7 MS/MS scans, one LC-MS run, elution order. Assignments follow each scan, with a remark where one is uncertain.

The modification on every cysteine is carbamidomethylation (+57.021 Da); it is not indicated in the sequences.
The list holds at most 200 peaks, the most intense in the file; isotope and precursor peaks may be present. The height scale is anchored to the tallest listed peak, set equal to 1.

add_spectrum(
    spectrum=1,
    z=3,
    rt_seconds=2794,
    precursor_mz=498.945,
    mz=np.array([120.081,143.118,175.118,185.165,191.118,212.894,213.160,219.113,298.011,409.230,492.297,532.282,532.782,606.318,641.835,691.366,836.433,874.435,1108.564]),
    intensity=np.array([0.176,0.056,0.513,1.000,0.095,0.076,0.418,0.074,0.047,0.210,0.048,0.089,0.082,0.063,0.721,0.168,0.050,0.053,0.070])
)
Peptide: IVAFAAEVREPHR
ID confidence: good, 90%
PTMs: none; Elemental formula: C67H107N21O18; Monoisotopic mass: 1493.8103 Da; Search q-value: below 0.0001; Neutral mass: 1493.813 Da
Labelled peaks: 185.165 a2, 641.835 y11 2+, 175.118 y1, 213.160 b2, 409.230 y3, 120.081 Imm-F, 691.366 y12 2+, 191.118 int AF-CO, 219.113 int AF, 606.318 y10 2+

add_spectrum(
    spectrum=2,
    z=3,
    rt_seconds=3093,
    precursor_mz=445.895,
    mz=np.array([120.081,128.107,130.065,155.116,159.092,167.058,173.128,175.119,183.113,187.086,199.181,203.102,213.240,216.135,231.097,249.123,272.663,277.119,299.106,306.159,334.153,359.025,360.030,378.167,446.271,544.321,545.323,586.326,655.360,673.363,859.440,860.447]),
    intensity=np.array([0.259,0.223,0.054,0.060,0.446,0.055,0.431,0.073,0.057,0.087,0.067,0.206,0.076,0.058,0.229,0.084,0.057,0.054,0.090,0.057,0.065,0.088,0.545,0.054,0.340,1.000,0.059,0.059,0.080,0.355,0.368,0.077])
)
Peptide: VTEFWEPSKGR
ID confidence: good, 90%
PTMs: none; Elemental formula: C61H90N16O18; Monoisotopic mass: 1334.6619 Da; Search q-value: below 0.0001; Neutral mass: 1334.663 Da
Labelled peaks: 544.321 y5, 159.092 Imm-W, 173.128 a2, 859.440 y7, 673.363 y6, 120.081 Imm-F, 231.097 int TE, 203.102 int TE-CO, 249.123 int EF-CO, 860.447 y7 isotope, 175.119 y1, 334.153 int FW, 545.323 y5 isotope, 216.135 int SK, 306.159 int FW-CO, 183.113 b2-H2O, 272.663 y5 2+, 378.167 int TEF, 277.119 int EF

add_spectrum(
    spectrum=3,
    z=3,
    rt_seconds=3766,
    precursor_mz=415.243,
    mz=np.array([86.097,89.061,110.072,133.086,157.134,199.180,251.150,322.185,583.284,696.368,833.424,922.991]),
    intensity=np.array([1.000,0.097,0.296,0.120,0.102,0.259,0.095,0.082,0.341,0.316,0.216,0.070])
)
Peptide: IIAIHLSYASR
ID confidence: good, 90%
PTMs: none; Elemental formula: C57H94N16O15; Monoisotopic mass: 1242.7085 Da; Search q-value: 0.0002; Neutral mass: 1242.707 Da
Labelled peaks: 86.097 Imm-L/I, 583.284 y5, 696.368 y6, 110.072 Imm-H, 199.180 a2, 833.424 y7, 251.150 int IH, 322.185 int AIH

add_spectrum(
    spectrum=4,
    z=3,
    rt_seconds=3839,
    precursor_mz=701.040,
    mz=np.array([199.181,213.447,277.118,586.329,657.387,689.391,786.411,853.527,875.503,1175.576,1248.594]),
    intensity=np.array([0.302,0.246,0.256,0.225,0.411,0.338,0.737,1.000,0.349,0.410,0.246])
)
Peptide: RASSALAEFEADPVSGKPIR
ID confidence: tentative, 60%
Could also be: none of these (tentative, 40%)
Neutral mass: 2100.098 Da
Labelled peaks: 853.527 y8, 786.411 b8, 277.118 int EF, 1248.594 b12, 586.329 b6

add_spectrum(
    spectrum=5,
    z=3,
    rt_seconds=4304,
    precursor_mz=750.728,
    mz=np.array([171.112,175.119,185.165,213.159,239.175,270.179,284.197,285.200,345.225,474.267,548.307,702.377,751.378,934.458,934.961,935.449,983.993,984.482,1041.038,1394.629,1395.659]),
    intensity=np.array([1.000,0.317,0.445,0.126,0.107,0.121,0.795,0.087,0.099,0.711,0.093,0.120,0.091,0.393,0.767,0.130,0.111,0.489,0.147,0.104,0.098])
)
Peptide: AVIVGMQVDQDRHVIDEAVR
ID confidence: good, 90%
PTMs: none; Elemental formula: C95H160N30O31S; Monoisotopic mass: 2249.1586 Da; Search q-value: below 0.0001; Neutral mass: 2249.162 Da
Labelled peaks: 171.112 b2, 284.197 b3, 934.961 y16 2+ isotope, 474.267 y4, 185.165 int VI-CO, 934.458 y16 2+, 175.119 y1, 213.159 int VI, 702.377 y6, 983.993 y17 2+, 345.225 y3, 285.200 b3 isotope

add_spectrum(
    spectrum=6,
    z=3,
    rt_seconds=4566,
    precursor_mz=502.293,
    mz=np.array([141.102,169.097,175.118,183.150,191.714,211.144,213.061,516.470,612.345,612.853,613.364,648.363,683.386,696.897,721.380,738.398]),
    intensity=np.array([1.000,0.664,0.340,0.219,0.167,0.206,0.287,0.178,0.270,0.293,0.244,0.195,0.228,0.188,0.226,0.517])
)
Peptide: IPATVTALPFYRR
ID confidence: good, 90%
PTMs: none; Elemental formula: C71H113N19O17; Monoisotopic mass: 1503.8562 Da; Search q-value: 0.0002; Neutral mass: 1503.857 Da
Labelled peaks: 738.398 y5, 175.118 y1, 612.345 y10 2+, 721.380 y5-NH3, 183.150 a2, 211.144 b2

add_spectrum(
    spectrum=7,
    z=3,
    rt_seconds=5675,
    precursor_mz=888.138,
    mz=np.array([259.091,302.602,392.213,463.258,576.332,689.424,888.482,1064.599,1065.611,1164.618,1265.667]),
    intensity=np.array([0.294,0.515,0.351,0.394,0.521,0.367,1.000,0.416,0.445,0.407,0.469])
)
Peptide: AISVAKADGQVEEVTFDNVIIATGSK
ID confidence: tentative, 60%
Could also be: none of these (tentative, 40%)
Neutral mass: 2661.392 Da
Labelled peaks: 576.332 y6, 1265.667 y12, 1164.618 y11, 463.258 y5, 689.424 y7, 392.213 y4, 259.091 int EE

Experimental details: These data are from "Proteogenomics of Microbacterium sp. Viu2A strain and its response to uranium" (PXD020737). Organism: Microbacterium sp. Proteins separated briefly by SDS-PAGE, excised as polyacrylamide bands, trypsin-digested; peptides analysed by nanoLC-MS/MS on a Q Exactive HF with a 180-min gradient. The sample: strain: Viu2A. Proteins were cut into peptides with trypsin. The peptides were measured on Q Exactive HF.